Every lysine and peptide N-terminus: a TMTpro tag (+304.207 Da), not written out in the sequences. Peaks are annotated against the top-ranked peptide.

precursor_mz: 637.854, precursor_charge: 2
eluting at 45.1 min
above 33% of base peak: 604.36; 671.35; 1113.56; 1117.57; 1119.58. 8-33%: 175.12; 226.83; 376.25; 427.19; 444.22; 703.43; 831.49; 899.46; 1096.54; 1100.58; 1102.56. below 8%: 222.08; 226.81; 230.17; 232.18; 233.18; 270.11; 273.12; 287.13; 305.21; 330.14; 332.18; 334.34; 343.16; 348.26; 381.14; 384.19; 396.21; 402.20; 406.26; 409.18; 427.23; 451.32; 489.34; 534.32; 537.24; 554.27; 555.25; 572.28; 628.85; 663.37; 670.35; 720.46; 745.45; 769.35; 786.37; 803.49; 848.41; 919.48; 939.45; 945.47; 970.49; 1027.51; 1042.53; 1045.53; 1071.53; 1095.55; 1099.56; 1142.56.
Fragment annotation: 175.12: y1 | 444.22: y4 | 572.28: y5 | 671.35: y6 | 786.37: y7 | 899.46: y8 | 376.25: b1 | 489.34: b2 | 604.36: b3 | 703.43: b4 | 831.49: b5 | 1100.58: b8 | 273.12: y2-NH3 | 330.14: y3-NH3 | 427.19: y4-NH3 | 554.27: y5-H2O | 555.25: y5-NH3 | 769.35: y7-NH3 | 348.26: a1 | 803.49: a5 | 628.85: precursor-H2O(2+) | 270.11: internal-PGD | 343.16: internal-DVQ | 305.21: whole tag
What it could be:
1) ALDVQPGDR [almost certain, 99%]
Modifications: only the fixed ones; Monoisotopic mass: 1273.6951 Da; Intensity explained: 51%; Taxon: Bdellovibrio bacteriovorus

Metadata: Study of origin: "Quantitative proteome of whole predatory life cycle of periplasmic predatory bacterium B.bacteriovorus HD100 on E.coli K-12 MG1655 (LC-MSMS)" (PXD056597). Species sampled: Bdellovibrio bacteriovorus HD100. Sample details: strain: HD100 and K-12 MG1655; material: cell pellet; genotype: wild type; medium: Ca/HEPES buffer. The protein sample was treated with trypsin for digestion. The spectra were recorded on Orbitrap Fusion Lumos.